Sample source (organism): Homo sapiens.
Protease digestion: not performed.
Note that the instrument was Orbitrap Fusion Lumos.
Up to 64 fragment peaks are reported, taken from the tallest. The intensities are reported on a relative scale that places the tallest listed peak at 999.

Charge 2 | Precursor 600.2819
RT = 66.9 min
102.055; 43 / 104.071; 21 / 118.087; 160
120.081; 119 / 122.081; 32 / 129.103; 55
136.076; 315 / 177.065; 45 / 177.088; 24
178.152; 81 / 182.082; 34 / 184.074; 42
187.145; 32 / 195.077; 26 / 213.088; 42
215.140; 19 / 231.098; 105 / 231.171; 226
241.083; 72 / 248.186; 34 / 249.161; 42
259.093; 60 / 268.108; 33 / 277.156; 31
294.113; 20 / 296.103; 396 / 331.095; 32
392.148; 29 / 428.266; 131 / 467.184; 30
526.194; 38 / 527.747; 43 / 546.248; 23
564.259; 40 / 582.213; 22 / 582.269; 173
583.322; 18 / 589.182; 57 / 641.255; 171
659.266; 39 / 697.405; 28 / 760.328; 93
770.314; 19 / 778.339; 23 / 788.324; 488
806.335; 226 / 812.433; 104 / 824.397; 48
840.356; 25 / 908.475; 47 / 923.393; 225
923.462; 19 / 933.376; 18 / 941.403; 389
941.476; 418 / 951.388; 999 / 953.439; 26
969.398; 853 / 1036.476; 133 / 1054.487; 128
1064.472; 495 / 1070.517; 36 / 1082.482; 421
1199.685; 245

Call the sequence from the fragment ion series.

Since the precursor at m/z 600.2819 has charge 2+, its neutral mass is 1198.549 Da.

y series, C-terminal end first, starting from the mass of water plus a proton (19.018):
y1 118.087: +99.069 = V
y2 231.171: +113.084 = L/I
y? 697.405: +466.234 = a stretch of undetermined residues
y? 812.433: +115.028 = D
y? 941.476: +129.043 = E
y? 1070.517: +129.041 = E
Gap between the last y ion and the whole peptide (MH+): 129.04 = E

b ladder as read from the N-terminus, with a proton (1.007) as the base:
b2 259.093: +258.086 = tentatively E + E
b? 659.266: +400.173 = a stretch of undetermined residues
b? 806.335: +147.069 = F
b? 969.398: +163.063 = Y
b? 1082.482: +113.084 = L/I
MH+ - H2O - last b ion: 99.06 = V

From b 659.266, y 697.405 and the neutral mass: 156.11 = R

The matching peptide is EEEDRFYLV; 1198.551 Da is its calculated mass. The mass differences alone cannot distinguish L from I.

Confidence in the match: 99%
Annotation: 951.39 -> b7-H2O, 969.40 -> b7, 1064.47 -> b8-H2O, 788.32 -> b6-H2O, 1082.48 -> b8, 941.48 -> y7, 941.40 -> a7, 136.08 -> imm. Y, 806.34 -> b6, 231.17 -> y2, 582.27 -> internal DRFY, 641.26 -> b5-H2O, 118.09 -> y1, 1054.49 -> a8, 120.08 -> imm. F, 231.10 -> a2, 812.43 -> y6, 241.08 -> b2-H2O, 259.09 -> b2, 102.06 -> a1, 249.16 -> internal YL-CO, 659.27 -> b5, 1070.52 -> y8, 277.16 -> internal YL, 697.41 -> y5, 778.34 -> a6, 923.46 -> y7-H2O